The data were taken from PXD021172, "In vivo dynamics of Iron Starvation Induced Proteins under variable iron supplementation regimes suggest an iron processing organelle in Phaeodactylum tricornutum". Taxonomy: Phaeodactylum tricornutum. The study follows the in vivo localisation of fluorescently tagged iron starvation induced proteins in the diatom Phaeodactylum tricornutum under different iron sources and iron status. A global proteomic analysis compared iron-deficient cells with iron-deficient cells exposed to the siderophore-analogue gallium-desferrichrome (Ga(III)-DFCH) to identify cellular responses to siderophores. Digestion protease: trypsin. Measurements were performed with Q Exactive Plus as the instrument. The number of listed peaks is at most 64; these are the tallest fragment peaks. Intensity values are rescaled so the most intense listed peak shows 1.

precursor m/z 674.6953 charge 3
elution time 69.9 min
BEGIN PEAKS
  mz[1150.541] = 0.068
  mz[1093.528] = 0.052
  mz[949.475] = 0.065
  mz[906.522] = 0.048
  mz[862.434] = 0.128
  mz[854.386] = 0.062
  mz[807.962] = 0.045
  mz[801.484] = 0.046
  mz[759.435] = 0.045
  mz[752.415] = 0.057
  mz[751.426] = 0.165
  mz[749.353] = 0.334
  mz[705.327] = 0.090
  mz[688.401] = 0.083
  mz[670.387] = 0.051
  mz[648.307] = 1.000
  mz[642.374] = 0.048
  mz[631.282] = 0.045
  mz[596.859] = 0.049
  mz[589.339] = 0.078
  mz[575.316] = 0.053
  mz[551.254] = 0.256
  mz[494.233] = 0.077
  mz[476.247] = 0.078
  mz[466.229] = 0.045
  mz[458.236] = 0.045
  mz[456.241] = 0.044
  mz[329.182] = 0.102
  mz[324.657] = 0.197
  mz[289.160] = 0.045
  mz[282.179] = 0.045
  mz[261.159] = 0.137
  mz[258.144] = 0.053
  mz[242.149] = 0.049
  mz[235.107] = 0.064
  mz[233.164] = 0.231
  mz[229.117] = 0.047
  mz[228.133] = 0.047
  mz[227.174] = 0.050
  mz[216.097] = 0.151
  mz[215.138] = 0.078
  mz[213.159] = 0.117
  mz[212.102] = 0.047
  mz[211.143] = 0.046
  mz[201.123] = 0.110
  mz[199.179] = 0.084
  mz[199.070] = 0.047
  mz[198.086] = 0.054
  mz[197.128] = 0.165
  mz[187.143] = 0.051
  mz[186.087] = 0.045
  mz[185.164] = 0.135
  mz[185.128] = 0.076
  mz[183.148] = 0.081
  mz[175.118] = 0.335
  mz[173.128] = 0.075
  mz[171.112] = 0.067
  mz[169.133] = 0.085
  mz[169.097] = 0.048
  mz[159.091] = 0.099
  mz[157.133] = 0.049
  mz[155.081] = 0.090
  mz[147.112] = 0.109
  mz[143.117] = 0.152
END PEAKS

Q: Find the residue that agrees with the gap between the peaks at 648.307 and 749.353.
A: The observed gap, 101.046, agrees with the residue mass of threonine (T), 101.048.

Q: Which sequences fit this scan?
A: LFSQIVLAGGSSLTPGFGDR (near certain)

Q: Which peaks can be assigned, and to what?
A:
175.118  y1
494.233  y4
551.254  y5
648.307  y6
324.657  y6 2+
749.353  y7
862.434  y8
949.475  y9
1093.528  y11
1150.541  y12
261.159  b2
476.247  b4
589.339  b5
688.401  b6
801.484  b7
631.282  y6-NH3
466.229  y9-H2O 2+
458.236  b4-H2O
670.387  b6-H2O
233.164  a2
155.081  internal-PG
157.133  internal-LA-CO
173.128  internal-SL-CO
185.128  internal-LA
185.164  internal-IV-CO
186.087  internal-AGG
187.143  internal-LT-CO
197.128  internal-LT-H2O
198.086  internal-SQ-H2O
201.123  internal-SL
213.159  internal-IV
215.138  internal-LT
216.097  internal-SQ
235.107  internal-FS
242.149  internal-QI
329.182  internal-SQI

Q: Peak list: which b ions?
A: b2, b4, b5, b6 and b7.

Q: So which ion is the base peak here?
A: Ion y6 is the peak at m/z 648.307: the last 6 residues (PGFGDR), charge 1+.

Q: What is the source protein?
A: Actin (PTTT1_LOCUS43983, A0A8J9T465), residues 204 to 223.

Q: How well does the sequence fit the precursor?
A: From the calculated m/z, 674.6933, an error of +2.9 ppm follows.